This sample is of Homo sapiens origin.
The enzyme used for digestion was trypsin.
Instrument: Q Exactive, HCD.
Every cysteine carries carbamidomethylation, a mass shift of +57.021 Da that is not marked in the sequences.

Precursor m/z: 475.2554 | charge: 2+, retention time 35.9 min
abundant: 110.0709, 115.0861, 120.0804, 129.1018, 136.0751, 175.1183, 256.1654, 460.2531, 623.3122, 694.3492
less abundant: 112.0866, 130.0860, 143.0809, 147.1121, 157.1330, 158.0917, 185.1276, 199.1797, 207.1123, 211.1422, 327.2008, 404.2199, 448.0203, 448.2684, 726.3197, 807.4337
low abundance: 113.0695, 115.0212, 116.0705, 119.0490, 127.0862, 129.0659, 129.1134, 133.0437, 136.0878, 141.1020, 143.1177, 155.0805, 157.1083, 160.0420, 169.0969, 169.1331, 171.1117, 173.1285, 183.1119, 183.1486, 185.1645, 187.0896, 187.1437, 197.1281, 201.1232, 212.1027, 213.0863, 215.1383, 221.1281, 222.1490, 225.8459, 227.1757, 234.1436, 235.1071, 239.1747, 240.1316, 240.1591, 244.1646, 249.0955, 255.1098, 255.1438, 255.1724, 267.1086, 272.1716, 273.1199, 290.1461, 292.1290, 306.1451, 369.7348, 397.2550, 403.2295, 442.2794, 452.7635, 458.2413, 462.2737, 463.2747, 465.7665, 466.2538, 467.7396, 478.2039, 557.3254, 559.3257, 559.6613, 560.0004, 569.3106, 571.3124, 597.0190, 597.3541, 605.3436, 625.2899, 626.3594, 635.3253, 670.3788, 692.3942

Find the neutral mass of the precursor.
948.496 Da, where the mass equals 2 times (m/z − 1.00728).

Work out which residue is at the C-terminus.
R, arginine.

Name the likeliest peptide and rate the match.
AAIAYGLDR
Reliability: 99%

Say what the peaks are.
175.1183: y1, 290.1461: y2, 403.2295: y3, 460.2531: y4, 623.3122: y5, 694.3492: y6, 807.4337: y7, 404.2199: y7++, 143.0809: b2, 256.1654: b3, 327.2008: b4, 157.1083: y1-H2O, 158.0917: y1-NH3, 273.1199: y2-NH3, 115.0861: a2, 466.2538: p-H2O++, 143.1177: internal GL-CO, 157.1330: internal AI-CO, 171.1117: internal GL, 185.1276: internal AI, 207.1123: internal AY-CO, 235.1071: internal AY, 292.1290: internal AYG, 112.0866: imm. R-NH3, 129.1134: imm. R, 136.0751: imm. Y